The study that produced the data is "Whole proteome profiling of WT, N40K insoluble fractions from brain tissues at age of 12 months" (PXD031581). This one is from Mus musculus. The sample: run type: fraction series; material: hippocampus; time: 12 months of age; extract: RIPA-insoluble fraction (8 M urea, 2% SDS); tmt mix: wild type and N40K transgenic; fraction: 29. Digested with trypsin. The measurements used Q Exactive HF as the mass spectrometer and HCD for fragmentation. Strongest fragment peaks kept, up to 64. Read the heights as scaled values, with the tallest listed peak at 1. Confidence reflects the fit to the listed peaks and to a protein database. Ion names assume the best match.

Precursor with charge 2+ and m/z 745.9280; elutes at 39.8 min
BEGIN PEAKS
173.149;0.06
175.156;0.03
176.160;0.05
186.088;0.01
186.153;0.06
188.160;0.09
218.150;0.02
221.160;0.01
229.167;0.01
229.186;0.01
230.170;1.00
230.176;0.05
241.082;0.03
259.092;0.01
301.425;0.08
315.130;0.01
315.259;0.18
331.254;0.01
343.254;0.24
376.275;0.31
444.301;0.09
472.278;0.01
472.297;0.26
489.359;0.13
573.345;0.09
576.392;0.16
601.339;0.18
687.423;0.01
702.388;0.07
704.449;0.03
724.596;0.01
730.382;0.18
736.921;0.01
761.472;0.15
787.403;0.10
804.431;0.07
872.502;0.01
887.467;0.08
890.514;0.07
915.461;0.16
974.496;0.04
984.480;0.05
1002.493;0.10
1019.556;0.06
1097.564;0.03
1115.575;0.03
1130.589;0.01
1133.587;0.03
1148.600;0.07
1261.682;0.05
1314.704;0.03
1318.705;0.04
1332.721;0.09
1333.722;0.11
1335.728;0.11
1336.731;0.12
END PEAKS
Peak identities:
186.088 → GQ internal
230.170 → whole tag
241.082 → EE-H2O internal
259.092 → EE internal
315.130 → EGQ internal
315.259 → a(1)
343.254 → b(1)
376.275 → y(1)
444.301 → a(2)
472.297 → b(2)
489.359 → y(2)
573.345 → a(3)
576.392 → y(3)
601.339 → b(3)
687.423 → y(4)-NH3
702.388 → a(4)
704.449 → y(4)
730.382 → b(4)
736.921 → parent-H2O²⁺
761.472 → y(5)
787.403 → b(5)
872.502 → y(6)-H2O
887.467 → a(6)
890.514 → y(6)
915.461 → b(6)
974.496 → a(7)
984.480 → b(7)-H2O
1002.493 → b(7)
1019.556 → y(7)
1097.564 → b(8)-H2O
1115.575 → b(8)
1130.589 → y(8)-H2O
1148.600 → y(8)
Best candidate: [TMT6plex]-LEEEGQSLK[TMT6plex] [99%]
PTMs: a TMT 6/10/11-plex tag on the N-terminus and a TMT 6/10/11-plex tag on K9; Elemental formula: C59[13C]8H113N13[15N]2O22; Calculated monoisotopic mass: 1489.8394 Da; Matched intensity: 77%; From protein: Glial fibrillary acidic protein (Gfap, P03995); Residues: 328-336; Observed mass: 1489.841 Da